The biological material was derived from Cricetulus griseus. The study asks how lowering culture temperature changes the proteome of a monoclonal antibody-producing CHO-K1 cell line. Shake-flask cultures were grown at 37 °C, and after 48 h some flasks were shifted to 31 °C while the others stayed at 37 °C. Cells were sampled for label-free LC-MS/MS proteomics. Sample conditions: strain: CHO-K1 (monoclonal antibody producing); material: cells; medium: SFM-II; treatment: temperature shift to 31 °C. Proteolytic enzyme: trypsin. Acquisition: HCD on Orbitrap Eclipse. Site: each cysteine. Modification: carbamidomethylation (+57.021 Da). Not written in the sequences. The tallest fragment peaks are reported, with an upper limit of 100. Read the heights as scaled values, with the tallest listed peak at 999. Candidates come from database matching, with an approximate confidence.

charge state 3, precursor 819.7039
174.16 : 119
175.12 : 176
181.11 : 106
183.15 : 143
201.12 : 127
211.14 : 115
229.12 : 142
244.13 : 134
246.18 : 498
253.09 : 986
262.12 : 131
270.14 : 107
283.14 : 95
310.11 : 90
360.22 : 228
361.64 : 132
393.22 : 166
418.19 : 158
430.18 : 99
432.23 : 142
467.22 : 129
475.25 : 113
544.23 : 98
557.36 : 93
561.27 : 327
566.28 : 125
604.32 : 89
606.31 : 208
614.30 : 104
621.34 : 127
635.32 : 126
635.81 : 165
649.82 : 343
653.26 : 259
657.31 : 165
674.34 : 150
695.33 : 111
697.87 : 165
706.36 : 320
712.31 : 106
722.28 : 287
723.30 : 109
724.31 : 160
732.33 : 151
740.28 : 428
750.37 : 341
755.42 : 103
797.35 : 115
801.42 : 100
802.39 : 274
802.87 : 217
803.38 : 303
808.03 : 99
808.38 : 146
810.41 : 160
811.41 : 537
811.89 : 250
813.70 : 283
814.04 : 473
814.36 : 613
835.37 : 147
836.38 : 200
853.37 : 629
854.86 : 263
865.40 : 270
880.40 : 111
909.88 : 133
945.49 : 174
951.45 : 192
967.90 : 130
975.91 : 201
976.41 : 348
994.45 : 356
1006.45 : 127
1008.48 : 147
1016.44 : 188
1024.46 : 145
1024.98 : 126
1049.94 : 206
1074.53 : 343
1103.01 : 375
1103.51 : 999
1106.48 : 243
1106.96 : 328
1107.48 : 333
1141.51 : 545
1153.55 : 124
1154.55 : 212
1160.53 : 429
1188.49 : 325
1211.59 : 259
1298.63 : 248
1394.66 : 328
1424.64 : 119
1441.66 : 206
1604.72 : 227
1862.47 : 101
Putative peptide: HDGTGGQSIYGDKFEDENFNVK
Posterior probability: 99%
Backbone bonds with an ion: 16 of 21
Neutral mass: 2456.090 Da
Order taken from the database: T4-Q7, G11-D12, V21-K22
Matched peaks:
y2	246.18
y3	360.22
y5	621.34
y6	750.37
y7	865.40
y8	994.45
y9	1141.51
y10 2+	635.32
y12	1441.66
y13	1604.72
y13 2+	802.87
y20 2+	1103.01
y21 2+	1160.53
b2	253.09
b3	310.11
b7	653.26
b8	740.28
b9	853.37
b10	1016.44
b12	1188.49
b14 2+	732.33
b18 2+	975.91
b20 2+	1106.48
y5-NH3	604.32
y12-NH3	1424.64
y12-H2O 2+	712.31
b8-H2O	722.28
b8-H2O 2+	361.64
b9-H2O	835.37
b9-H2O 2+	418.19
b17-H2O 2+	909.88
precursor-H2O 3+	813.70
precursor-NH3 3+	814.04
int SI	201.12
int DK	244.13
int NF	262.12
y10 2+ isotope	635.81
y13 2+ isotope	803.38
b18 2+ isotope	976.41